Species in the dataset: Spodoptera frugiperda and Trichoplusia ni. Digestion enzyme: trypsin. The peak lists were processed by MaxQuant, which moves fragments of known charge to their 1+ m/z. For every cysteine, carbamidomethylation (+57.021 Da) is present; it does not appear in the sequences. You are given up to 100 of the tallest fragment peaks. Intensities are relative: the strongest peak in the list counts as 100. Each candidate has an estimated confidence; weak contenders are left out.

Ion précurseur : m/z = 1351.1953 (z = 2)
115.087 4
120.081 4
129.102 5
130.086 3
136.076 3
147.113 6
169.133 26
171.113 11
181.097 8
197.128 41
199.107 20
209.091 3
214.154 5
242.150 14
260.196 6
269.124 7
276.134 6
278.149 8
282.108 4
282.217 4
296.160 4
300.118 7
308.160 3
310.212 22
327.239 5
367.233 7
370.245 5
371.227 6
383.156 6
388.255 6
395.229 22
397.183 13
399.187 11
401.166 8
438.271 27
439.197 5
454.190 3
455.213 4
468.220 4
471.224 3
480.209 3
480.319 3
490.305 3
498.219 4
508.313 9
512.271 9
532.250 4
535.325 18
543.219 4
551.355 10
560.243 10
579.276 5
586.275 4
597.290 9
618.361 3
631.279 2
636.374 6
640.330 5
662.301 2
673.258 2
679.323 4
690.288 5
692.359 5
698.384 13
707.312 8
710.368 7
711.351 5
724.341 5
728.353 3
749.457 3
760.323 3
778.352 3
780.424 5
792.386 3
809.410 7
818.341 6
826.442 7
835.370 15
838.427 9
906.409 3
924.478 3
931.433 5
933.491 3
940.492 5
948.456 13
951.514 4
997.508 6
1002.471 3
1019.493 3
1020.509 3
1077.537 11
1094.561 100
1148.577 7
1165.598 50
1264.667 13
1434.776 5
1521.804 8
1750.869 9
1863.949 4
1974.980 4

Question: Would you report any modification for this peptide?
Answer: No, none.

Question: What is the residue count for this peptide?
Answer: Its length is 25 residues.

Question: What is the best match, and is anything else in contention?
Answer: SDPTPVIQINDSGLVAPGNQYFQIK (prob. 99%)

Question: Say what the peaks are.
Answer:
147.11	y1 +K
260.20	y2 +I
388.26	y3 +Q
535.33	y4 +F
698.38	y5 +Y
826.44	y6 +Q
940.49	y7 +N
997.51	y8 +G
1094.56	y9 +P
1165.60	y10 +A
1264.67	y11 +V
1434.78	y13 +GL
1521.80	y14 +S
1750.87	y16 +ND
1863.95	y17 +I
300.12	b3 +SDP
401.17	b4 +T
498.22	b5 +P
597.29	b6 +V
710.37	b7 +I
838.43	b8 +Q
951.51	b9 +I
129.10	y1-H2O
130.09	y1-NH3
370.25	y3-H2O
371.23	y3-NH3
809.41	y6-NH3
1077.54	y9-NH3
1148.58	y10-NH3
1974.98	y18-NH3
282.11	b3-H2O
383.16	b4-H2O
480.21	b5-H2O
579.28	b6-H2O
692.36	b7-H2O
169.13	int PV-CO
171.11	int GL
181.10	int PT-H2O
197.13	int PV
199.11	int PT
214.15	int IQ-CO
242.15	int IQ
269.12	int PGN
276.13	int FQ
278.15	int PTP-H2O
296.16	int PTP
310.21	int PVI
395.23	int PTPV
397.18	int PGNQ
438.27	int PVIQ
439.20	int QYF
508.31	int PTPVI
551.36	int PVIQI
560.24	int PGNQY
636.37	int PTPVIQ
707.31	int PGNQYF
120.08	imm. F
136.08	imm. Y

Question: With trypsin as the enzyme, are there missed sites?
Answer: Missed cleavages: none.

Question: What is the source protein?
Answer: AT-rich interactive domain-containing protein 2 (LOC118271180, A0A9R0DQW4, Spodoptera frugiperda), residues 889 to 913; it is shared, with other genes numbering 1.